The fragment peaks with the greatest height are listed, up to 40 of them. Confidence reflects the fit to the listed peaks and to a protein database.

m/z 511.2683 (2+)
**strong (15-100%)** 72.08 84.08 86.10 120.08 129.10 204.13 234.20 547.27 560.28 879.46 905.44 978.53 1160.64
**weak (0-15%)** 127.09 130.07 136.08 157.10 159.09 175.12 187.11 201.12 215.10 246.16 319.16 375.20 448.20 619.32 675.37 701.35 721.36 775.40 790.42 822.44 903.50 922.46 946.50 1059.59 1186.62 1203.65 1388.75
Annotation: 204.13 -> y2 | 319.16 -> y3 | 448.20 -> y4 | 547.27 -> y5 | 922.46 -> y8 | 157.10 -> b2 | 187.11 -> y2-NH3 | 701.35 -> y6-NH3 | 905.44 -> y8-NH3 | 129.10 -> a2 | 72.08 -> V immonium | 84.08 -> K-NH3 immonium | 120.08 -> F immonium
First choice: VGFK[+43.0058]VEDGK
Reliability: 0.60
Competing matches: [+43.0058]-VGFKVEDGK 0.20; something unlisted 0.20
Measured neutral mass: 1020.522 Da

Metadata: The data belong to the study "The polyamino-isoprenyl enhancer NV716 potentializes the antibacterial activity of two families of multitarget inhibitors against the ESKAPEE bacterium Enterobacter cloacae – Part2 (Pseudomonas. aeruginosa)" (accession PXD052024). The material is from Pseudomonas aeruginosa BWHPSA046. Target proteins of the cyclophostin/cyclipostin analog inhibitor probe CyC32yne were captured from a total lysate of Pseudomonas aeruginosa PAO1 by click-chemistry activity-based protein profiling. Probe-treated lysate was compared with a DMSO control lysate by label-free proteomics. Sample details: strain: PAO1; material: total cell lysate; extract: streptavidin enrichment of desthiobiotin-clicked proteins. The peptides result from digestion with trypsin. These spectra were measured on Q Exactive Plus. Where isotope peaks gave a fragment's charge, it was converted to its singly charged m/z.